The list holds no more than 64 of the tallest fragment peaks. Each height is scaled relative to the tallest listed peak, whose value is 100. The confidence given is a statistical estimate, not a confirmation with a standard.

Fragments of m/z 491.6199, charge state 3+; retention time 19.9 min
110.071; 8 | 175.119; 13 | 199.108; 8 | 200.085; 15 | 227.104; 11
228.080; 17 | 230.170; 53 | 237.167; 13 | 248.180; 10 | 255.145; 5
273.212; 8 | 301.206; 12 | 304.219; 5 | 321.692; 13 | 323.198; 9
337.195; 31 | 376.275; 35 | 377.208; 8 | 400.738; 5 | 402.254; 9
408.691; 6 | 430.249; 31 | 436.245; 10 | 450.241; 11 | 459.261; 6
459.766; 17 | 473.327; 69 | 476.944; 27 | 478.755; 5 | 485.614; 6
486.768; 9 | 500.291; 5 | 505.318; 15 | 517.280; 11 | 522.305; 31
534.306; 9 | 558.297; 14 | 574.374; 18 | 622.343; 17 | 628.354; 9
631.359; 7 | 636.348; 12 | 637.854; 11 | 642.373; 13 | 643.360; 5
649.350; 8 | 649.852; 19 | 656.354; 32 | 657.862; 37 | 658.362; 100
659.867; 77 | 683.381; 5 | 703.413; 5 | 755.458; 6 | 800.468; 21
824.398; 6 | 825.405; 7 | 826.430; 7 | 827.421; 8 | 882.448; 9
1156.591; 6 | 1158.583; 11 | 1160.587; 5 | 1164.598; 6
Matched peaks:
376.275,y1 +K[TMT6plex]
473.327,y2 +P
237.167,y2^2
574.374,y3 +T
703.413,y4 +E
800.468,y5 +P
400.738,y5^2
522.305,y7^2 +SR
301.206,b1 +[TMT6plex]-A
430.249,b2 +E
517.280,b3 +S
337.195,b4^2 +R
450.241,b6^2 +PE
656.354,b4-NH3
377.208,b5-NH3^2
882.448,b6-NH3
273.212,a1
402.254,a2
485.614,precursor-H2O^3
230.170,intact tag
Call: [TMT6plex]-AESRPETPK[TMT6plex] 0.99
Calculated monoisotopic mass: 1471.8400 Da
Precursor error: -1.5 ppm
Intensity explained: 40%
Bonds covered: 8 of 8
Organism: Mus musculus
Residues the ladder does not order: none

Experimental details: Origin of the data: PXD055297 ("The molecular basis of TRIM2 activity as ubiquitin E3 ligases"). Species in the dataset: Homo sapiens and Mus musculus. Conditions of this sample: method: TMT isobaric labelling, high pH reversed-phase fractionation, nanoLC-MS/MS DDA; fraction: fraction 7. Enzyme used for proteolysis: trypsin. Fragmentation mode: HCD.